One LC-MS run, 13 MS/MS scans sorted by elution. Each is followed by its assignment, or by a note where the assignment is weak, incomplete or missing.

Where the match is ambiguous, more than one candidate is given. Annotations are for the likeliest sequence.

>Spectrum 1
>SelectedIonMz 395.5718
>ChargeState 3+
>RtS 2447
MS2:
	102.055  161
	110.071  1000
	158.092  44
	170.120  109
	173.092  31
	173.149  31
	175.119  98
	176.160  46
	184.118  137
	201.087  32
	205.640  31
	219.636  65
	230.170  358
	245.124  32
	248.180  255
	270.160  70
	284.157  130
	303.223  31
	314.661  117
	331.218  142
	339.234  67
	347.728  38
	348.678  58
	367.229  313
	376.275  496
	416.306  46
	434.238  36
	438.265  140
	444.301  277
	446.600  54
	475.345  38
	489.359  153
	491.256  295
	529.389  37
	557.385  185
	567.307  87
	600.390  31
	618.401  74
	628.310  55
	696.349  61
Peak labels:
- y1, 175.119
- y4, 434.238
- y5, 491.256
- y6, 628.310
- y6 2+, 314.661
- b1, 331.218
- b2, 444.301
- b3, 557.385
- b4 2+, 347.728
- y1-NH3, 158.092
- y2-NH3, 245.124
- b5-H2O 2+, 367.229
- a1, 303.223
- a2, 416.306
- a3, 529.389
- internal AT, 173.092
- immonium H, 110.071
- whole tag, 230.170
Assignment: [TMT6plex]-TLIHGATSR
Reliability: moderate
Not ruled out: none
Measured neutral mass: 1183.694 Da

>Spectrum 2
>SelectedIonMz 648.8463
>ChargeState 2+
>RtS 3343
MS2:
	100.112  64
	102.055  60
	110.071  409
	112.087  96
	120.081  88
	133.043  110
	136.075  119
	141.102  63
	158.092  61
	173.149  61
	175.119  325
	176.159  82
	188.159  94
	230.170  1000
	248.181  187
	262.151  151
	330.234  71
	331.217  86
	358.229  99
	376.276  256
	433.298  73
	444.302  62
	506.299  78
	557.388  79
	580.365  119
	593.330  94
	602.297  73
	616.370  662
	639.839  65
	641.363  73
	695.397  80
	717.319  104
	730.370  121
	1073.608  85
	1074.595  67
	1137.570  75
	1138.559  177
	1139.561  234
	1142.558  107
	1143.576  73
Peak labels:
- y1, 376.276
- y2, 433.298
- y3, 580.365
- y4, 695.397
- b1, 358.229
- b3, 602.297
- b4, 717.319
- a1, 330.234
- precursor-H2O 2+, 639.839
- immonium F, 120.081
- whole tag, 230.170
Assignment: [TMT6plex]-QQ[Deamidated]DDFGK[TMT6plex]
Reliability: strong
Not ruled out: none
PTMs: a TMT 6/10/11-plex tag on the N-terminus, deamidation on Q2 and a TMT 6/10/11-plex tag on K7
Source protein: Serotransferrin (TF, Q29443)
Measured neutral mass: 1295.678 Da

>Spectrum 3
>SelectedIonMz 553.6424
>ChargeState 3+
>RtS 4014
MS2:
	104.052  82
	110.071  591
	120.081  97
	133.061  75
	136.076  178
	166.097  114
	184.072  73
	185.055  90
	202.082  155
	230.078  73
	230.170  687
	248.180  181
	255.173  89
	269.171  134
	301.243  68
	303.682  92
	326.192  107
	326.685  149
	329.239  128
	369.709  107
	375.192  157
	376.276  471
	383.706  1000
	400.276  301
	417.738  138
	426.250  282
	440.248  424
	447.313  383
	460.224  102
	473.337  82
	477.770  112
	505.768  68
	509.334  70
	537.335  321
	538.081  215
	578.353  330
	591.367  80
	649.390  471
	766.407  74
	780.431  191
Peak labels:
- y1, 376.276
- y2, 447.313
- y3, 578.353
- y4, 649.390
- y5, 780.431
- b1, 329.239
- b2, 400.276
- b3, 537.335
- b3 2+, 269.171
- b4 2+, 326.685
- b5, 766.407
- b5 2+, 383.706
- b6 2+, 440.248
- b7 2+, 505.768
- b5-NH3 2+, 375.192
- a1, 301.243
- internal N[Deamidated]N-CO, 202.082
- internal N[Deamidated]N, 230.078
- immonium M, 104.052
- immonium H, 110.071
- whole tag, 230.170
Assignment: [TMT6plex]-VAHN[Deamidated]NLMAMAK[TMT6plex]
Reliability: weak
Not ruled out: [TMT6plex]-VAHNN[Deamidated]LMAMAK[TMT6plex] [weak]
Measured neutral mass: 1657.905 Da

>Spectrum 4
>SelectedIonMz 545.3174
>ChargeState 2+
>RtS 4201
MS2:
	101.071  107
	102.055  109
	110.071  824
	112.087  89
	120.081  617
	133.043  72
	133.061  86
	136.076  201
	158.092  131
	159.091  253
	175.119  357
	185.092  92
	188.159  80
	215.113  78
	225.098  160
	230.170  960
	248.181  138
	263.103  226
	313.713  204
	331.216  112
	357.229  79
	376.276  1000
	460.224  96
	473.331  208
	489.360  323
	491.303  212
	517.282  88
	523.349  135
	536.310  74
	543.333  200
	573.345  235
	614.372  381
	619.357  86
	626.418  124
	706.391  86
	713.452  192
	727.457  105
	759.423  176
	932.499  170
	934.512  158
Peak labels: no assignments
Assignment: not identified
Measured neutral mass: 1088.620 Da

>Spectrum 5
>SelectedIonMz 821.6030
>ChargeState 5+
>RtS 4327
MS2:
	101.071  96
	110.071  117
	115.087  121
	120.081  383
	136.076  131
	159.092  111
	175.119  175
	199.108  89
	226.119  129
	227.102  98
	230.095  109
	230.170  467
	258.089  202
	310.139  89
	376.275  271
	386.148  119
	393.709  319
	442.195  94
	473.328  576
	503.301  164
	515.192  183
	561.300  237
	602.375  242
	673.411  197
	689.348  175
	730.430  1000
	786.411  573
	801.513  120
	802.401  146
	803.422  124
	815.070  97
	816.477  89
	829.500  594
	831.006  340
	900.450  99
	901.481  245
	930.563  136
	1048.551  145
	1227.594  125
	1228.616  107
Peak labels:
- y1, 175.119
- y5, 561.300
- y6, 689.348
- y7, 786.411
- y7 2+, 393.709
- y8, 900.450
- y11, 1227.594
- b3, 503.301
- b4, 602.375
- b5, 673.411
- b6, 730.430
- b7, 829.500
- internal TP, 199.108
- internal PQ, 226.119
- internal EP, 227.102
- internal PC[Carbamidomethyl]-CO, 230.095
- internal PC[Carbamidomethyl], 258.089
- internal PC[Carbamidomethyl]Q, 386.148
- internal PETN, 442.195
- internal PC[Carbamidomethyl]QE, 515.192
- immonium Q, 101.071
- immonium H, 110.071
- immonium F, 120.081
- immonium W, 159.092
- whole tag, 230.170
Assignment: [TMT6plex]-ATTVAGVPC[Carbamidomethyl]QEWAAQEPHQHSIFTPETNPQSGLER as its M+1 isotope
Reliability: moderate
Not ruled out: none
Measured neutral mass: 4102.979 Da (M+1 peak)

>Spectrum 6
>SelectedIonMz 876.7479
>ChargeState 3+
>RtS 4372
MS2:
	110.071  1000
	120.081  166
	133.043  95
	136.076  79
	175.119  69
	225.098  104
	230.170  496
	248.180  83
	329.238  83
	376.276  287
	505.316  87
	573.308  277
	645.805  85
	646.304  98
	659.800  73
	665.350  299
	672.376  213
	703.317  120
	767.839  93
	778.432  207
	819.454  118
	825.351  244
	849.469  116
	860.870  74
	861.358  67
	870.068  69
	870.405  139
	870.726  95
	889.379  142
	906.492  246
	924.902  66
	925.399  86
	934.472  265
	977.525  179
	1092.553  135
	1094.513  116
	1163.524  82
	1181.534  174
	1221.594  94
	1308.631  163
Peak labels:
- y1, 376.276
- y2, 505.316
- y3, 665.350
- y4, 778.432
- y5, 849.469
- y6, 906.492
- y7, 977.525
- y8, 1092.553
- y9, 1221.594
- y10, 1308.631
- b1, 329.238
- b3, 573.308
- b4, 672.376
- b6, 934.472
- b8, 1181.534
- b9 2+, 659.800
- b10 2+, 703.317
- b11 2+, 767.839
- b12 2+, 825.351
- b13 2+, 860.870
- b14 2+, 889.379
- b15 2+, 924.902
- y10-NH3 2+, 646.304
- b8-H2O, 1163.524
- precursor-H2O 3+, 870.068
- precursor-NH3 3+, 870.405
- internal SH, 225.098
- immonium H, 110.071
- immonium F, 120.081
- immonium C(cam), 133.043
- whole tag, 230.170
- b15 2+ isotope, 925.399
Assignment: [TMT6plex]-VEDVFDC[Carbamidomethyl]SHSEDAGAIC[Carbamidomethyl]EK[TMT6plex] as its M+2 isotope
Reliability: very strong
Not ruled out: none
PTMs: a TMT 6/10/11-plex tag on the N-terminus, carbamidomethylation on C7, carbamidomethylation on C17 and a TMT 6/10/11-plex tag on K19
Source protein: CD5 molecule like (CD5L, A6QNW7)
Measured neutral mass: 2627.222 Da (M+2 peak)

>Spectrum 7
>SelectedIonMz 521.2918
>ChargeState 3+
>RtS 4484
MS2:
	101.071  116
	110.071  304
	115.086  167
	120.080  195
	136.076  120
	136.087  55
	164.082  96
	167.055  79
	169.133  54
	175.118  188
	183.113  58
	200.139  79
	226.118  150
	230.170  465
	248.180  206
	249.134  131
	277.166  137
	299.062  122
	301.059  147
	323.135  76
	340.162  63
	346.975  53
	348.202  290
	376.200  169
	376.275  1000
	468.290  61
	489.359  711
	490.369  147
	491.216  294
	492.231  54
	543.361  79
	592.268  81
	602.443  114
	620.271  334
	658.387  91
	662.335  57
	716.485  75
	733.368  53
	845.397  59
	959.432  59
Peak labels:
- y1, 175.118
- y5, 543.361
- y6, 658.387
- b4, 662.335
- b5, 733.368
- whole tag, 230.170
Assignment: [TMT6plex]-M[Oxidation]AVDAAVDGVVIR as its M+1 isotope
Reliability: moderate
Not ruled out: none
Measured neutral mass: 1560.854 Da (M+1 peak)

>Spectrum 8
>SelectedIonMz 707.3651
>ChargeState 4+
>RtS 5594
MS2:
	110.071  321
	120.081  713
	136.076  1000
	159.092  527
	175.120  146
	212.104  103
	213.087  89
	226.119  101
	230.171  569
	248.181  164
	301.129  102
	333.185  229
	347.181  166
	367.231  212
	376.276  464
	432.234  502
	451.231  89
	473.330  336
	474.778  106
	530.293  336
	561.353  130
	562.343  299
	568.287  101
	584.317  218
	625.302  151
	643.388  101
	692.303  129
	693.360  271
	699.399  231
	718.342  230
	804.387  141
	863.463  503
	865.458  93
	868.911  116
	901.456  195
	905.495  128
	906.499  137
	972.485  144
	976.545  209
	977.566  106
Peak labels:
- y1, 376.276
- y3, 562.343
- y4, 699.399
- y6, 901.456
- y6 2+, 451.231
- y7, 972.485
- y8 2+, 568.287
- y9 2+, 625.302
- y10 2+, 718.342
- y12 2+, 804.387
- y13 2+, 868.911
- b1, 367.231
- b2, 530.293
- b3, 693.360
- b3 2+, 347.181
- b5, 863.463
- b5 2+, 432.234
- b6, 976.545
- internal WN, 301.129
- immonium H, 110.071
- immonium Y, 136.076
- immonium W, 159.092
- whole tag, 230.171
Assignment: [TMT6plex]-HYYIGIIETAWNYASDHGEK[TMT6plex] as its M+1 isotope
Reliability: very strong
Not ruled out: none
PTMs: a TMT 6/10/11-plex tag on the N-terminus and a TMT 6/10/11-plex tag on K20
Source protein: ferroxidase (CP, A0A3Q1NJB1)
Measured neutral mass: 2825.431 Da (M+1 peak)

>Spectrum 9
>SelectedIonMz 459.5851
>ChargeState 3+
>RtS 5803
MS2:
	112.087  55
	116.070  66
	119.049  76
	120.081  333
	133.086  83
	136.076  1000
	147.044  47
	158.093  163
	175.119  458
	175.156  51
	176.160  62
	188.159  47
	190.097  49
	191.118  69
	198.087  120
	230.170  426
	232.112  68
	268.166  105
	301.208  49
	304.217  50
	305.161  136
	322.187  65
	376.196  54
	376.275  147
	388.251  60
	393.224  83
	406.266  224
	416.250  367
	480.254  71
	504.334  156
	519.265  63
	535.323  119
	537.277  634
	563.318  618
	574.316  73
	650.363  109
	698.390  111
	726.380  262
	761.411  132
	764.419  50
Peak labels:
- y1, 175.119
- y2, 322.187
- y3, 393.224
- y4, 480.254
- y5, 537.277
- y6, 650.363
- b1, 416.250
- b2, 563.318
- b3, 726.380
- y1-NH3, 158.093
- y2-NH3, 305.161
- y3-NH3, 376.196
- y5-H2O, 519.265
- a1, 388.251
- a2, 535.323
- a3, 698.390
- immonium R-NH3, 112.087
- immonium F, 120.081
- immonium Y, 136.076
- whole tag, 230.170
Assignment: [TMT6plex]-WFYIGSAFR as its M+1 isotope
Reliability: very strong
Not ruled out: none
PTMs: a TMT 6/10/11-plex tag on the N-terminus
Measured neutral mass: 1375.733 Da (M+1 peak)

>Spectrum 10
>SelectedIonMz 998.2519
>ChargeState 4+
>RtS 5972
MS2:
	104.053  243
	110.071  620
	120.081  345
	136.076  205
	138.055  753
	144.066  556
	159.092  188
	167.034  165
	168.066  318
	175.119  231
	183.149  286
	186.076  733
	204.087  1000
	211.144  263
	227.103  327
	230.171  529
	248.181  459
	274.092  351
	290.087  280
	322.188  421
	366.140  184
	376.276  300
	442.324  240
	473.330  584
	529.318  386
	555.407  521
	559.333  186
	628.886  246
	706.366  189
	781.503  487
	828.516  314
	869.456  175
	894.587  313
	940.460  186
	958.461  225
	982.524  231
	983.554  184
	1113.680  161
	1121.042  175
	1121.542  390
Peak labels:
- y1, 376.276
- y5, 828.516
- b14 2+, 940.460
- immonium H, 110.071
- immonium F, 120.081
- immonium Y, 136.076
- whole tag, 230.171
Assignment: [TMT6plex]-VTYDVNRDDAC[Carbamidomethyl]DLLVAN[Deamidated]NYFAHFFAPQNLK[TMT6plex]
Reliability: very weak
Not ruled out: [TMT6plex]-VTYDVNRDDAC[Carbamidomethyl]DLLVANN[Deamidated]YFAHFFAPQNLK[TMT6plex] [very weak]
Measured neutral mass: 3988.978 Da

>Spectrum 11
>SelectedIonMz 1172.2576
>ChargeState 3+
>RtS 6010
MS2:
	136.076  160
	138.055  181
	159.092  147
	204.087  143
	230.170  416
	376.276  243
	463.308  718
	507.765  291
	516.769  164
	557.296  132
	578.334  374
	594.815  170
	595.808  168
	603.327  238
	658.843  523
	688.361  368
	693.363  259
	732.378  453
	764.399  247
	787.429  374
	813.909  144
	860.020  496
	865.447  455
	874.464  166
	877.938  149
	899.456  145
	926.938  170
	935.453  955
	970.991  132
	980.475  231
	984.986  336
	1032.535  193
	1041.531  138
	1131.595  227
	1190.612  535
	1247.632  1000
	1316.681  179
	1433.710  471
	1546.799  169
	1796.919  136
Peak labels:
- y1, 376.276
- y2, 463.308
- y3, 578.334
- y4, 693.363
- y5, 764.399
- y6, 865.447
- y7, 980.475
- y9, 1190.612
- y9 2+, 595.808
- y10, 1247.632
- y11, 1433.710
- y12, 1546.799
- b4, 688.361
- b5, 787.429
- b6, 874.464
- b8, 1032.535
- b8 2+, 516.769
- b9, 1131.595
- b10 2+, 594.815
- b11, 1316.681
- b11 2+, 658.843
- b12 2+, 732.378
- b13 2+, 813.909
- b14 2+, 877.938
- b15 2+, 935.453
- b16 2+, 984.986
- b17 2+, 1041.531
- b8-H2O 2+, 507.765
- b9-H2O 2+, 557.296
- b15-NH3 2+, 926.938
- immonium Y, 136.076
- immonium W, 159.092
- whole tag, 230.170
Assignment: [TMT6plex]-FSSHVSGTVGQFYQDVLWGPLDTADDSK[TMT6plex]
Reliability: moderate
Not ruled out: none
Measured neutral mass: 3513.751 Da

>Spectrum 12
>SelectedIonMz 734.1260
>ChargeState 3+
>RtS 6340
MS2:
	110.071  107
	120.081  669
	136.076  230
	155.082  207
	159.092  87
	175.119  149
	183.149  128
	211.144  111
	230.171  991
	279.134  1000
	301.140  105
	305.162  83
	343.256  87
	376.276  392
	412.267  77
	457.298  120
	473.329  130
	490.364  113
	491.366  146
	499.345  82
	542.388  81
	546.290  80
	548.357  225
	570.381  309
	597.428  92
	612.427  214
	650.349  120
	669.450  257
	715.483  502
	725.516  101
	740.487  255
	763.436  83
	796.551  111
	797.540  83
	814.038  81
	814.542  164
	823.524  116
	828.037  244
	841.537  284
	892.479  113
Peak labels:
- y2, 279.134
- y5, 546.290
- b1, 343.256
- b2, 457.298
- b3, 570.381
- b4, 669.450
- b5, 740.487
- b6, 841.537
- b11 2+, 828.037
- b6-H2O, 823.524
- a3, 542.388
- internal PG, 155.082
- internal PL-CO, 183.149
- internal PL, 211.144
- internal PLFVK[TMT6plex], 814.542
- immonium F, 120.081
- immonium Y, 136.076
- whole tag, 230.171
Assignment: [TMT6plex]-LNLVATPLFVK[TMT6plex]PGIPY
Reliability: very strong
Not ruled out: none
PTMs: a TMT 6/10/11-plex tag on the N-terminus and a TMT 6/10/11-plex tag on K11
Source protein: Complement component 5 (C5, A0A0F6QMJ3)
Measured neutral mass: 2199.356 Da

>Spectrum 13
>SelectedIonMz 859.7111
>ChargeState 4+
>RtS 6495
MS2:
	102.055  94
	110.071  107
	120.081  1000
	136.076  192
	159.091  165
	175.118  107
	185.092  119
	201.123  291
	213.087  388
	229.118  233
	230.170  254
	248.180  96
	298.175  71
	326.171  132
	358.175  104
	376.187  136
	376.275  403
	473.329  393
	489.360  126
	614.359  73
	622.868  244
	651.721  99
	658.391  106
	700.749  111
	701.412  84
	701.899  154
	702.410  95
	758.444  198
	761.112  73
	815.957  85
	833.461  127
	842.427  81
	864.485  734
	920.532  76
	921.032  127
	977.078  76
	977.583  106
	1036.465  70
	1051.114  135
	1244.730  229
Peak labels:
- y1, 175.118
- y9, 1244.730
- y9 2+, 622.868
- y10 2+, 658.391
- y11 2+, 701.899
- y12 2+, 758.444
- y13 2+, 815.957
- y14 2+, 864.485
- y15 2+, 921.032
- y15 3+, 614.359
- y17 2+, 1051.114
- b2, 229.118
- b3, 376.187
- b3-H2O, 358.175
- a1, 102.055
- a2, 201.123
- internal PS, 185.092
- internal PD, 213.087
- internal IPD, 326.171
- internal GTWK[TMT6plex], 702.410
- immonium F, 120.081
- immonium W, 159.091
- whole tag, 230.170
Assignment: EVFAPSSIFQDNFLIPDISAPGTWK[TMT6plex]ISAR
Reliability: strong
Not ruled out: none
PTMs: a TMT 6/10/11-plex tag on K25
Source protein: Complement component 4A (C4A, A0AAA9S3H4)
Measured neutral mass: 3434.815 Da

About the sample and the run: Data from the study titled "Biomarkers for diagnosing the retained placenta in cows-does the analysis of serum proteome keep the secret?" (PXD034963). In terms of species, the sample is from Bos taurus. Experimental condition: material: serum; time: 12-24 h after calving; mixed groups: retained placenta and physiologic puerperium samples plus pooled internal standard. The enzyme used for digestion was trypsin. Measured on Q Exactive.